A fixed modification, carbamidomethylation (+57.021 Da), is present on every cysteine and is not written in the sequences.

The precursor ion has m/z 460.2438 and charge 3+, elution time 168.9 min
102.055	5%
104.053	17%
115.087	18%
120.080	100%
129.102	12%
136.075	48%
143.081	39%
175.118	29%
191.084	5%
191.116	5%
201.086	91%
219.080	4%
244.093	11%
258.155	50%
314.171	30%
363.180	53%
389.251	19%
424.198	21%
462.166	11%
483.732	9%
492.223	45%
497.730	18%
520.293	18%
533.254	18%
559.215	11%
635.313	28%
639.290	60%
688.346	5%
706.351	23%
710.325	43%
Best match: AAVGVASLAFEGMR [90%]
PTMs: none
Elemental formula: C60H99N17O18S
Theoretical neutral mass: 1377.7075 Da
Mass error: +1.5 ppm
Matched intensity: 48%
Cleavages seen: 6 of 13
Protein: Endoribonuclease L-PSP (PP_3496, Q88H65)
Protein's organism: Pseudomonas putida
Stretches of unproven order: V3-L8, G12-M13
Matched peaks: 120.080 imm(F) | 639.290 y5+ | 363.180 y3+ | 492.223 y4+ | 710.325 y6+ | 143.081 b2+ | 175.118 y1+ | 115.087 a2+ | 104.053 imm(M) | 102.055 imm(E)

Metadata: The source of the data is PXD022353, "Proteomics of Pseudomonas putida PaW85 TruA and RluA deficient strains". The biological source of the sample is Pseudomonas putida KT2440. Conditions of this sample: strain: PaW85 (KT2440 isogenic); material: whole cells; genotype: rluA deletion; medium: M9 glucose + casamino acids; time: mid-log phase. The protease here was trypsin. The peptides were measured on LTQ Orbitrap XL.